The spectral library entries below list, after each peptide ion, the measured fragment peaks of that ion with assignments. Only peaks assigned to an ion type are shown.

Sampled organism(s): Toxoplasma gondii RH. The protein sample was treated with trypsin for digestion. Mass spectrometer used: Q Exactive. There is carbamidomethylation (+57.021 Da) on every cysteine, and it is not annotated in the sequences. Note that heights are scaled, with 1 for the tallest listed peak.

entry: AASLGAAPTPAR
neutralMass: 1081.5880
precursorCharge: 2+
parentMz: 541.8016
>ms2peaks
(115.0866 0.21) "a2"|(143.0814 0.37) "b2"|(171.1128 0.13) "internal LG"|(173.1284 0.44) "internal SL-28"|(175.1188 0.46) "y1"
(200.1034 0.05) "internal GAA"|(201.1237 0.18) "internal SL"|(212.1028 0.56) "b3-18"|(230.1135 0.70) "b3"|(240.1343 0.09) "internal AAP"
(242.1500 0.11) "internal LGA"|(258.1443 0.14) "internal SLG"|(313.1870 0.05) "internal LGAA"|(325.1871 0.21) "b4-18"|(326.1815 0.21) "y3-17"
(329.1818 0.09) "internal ASLG"|(343.2069 0.19) "y3"|(372.2234 0.05) "a5"|(382.2086 0.38) "b5-18"|(400.2182 0.13) "b5"
(444.2521 0.05) "y4"|(453.2457 0.24) "b6-18"|(497.2803 0.11) "y11-18^2+"|(523.3004 0.17) "y5-18"|(524.2853 0.19) "b7-18"
(612.3458 1.00) "y6"|(683.3826 0.77) "y7"|(853.4899 0.26) "y9"|(940.5209 0.21) "y10"
Est. probability: 0.98